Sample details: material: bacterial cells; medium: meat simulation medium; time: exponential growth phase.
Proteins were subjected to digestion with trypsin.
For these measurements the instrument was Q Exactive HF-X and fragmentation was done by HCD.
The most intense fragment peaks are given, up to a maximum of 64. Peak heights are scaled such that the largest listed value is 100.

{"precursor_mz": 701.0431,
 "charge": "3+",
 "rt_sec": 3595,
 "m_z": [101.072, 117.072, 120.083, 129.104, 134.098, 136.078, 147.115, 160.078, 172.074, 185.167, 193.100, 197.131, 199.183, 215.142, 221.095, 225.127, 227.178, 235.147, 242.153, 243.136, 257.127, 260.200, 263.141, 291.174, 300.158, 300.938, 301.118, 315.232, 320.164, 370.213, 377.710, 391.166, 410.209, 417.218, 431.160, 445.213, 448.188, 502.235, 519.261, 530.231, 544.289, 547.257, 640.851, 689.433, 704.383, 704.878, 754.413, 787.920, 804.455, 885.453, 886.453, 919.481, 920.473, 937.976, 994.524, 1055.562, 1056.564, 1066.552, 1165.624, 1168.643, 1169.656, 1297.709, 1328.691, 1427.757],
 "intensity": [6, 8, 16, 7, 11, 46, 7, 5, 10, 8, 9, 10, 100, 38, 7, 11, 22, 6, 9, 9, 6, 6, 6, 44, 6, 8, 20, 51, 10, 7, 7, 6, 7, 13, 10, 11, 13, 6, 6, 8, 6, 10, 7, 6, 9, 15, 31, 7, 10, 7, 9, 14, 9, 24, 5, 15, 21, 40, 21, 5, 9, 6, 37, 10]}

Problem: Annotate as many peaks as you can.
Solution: 147.115: y1 | 260.200: y2 | 689.433: y6 | 804.455: y7 | 919.481: y8 | 1066.552: y9 | 1165.624: y10 | 1328.691: y11 | 1427.757: y12 | 787.920: y13 2+ | 937.976: y16 2+ | 994.524: y17 2+ | 227.178: b2 | 129.104: y1-H2O | 199.183: a2 | 301.118: GNE internal | 391.166: NEF internal | 448.188: GNEF internal | 120.083: imm(F) | 136.078: imm(Y)

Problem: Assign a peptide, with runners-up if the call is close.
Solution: IIGNEFVYVFDDEATKLK
Confidence: 99%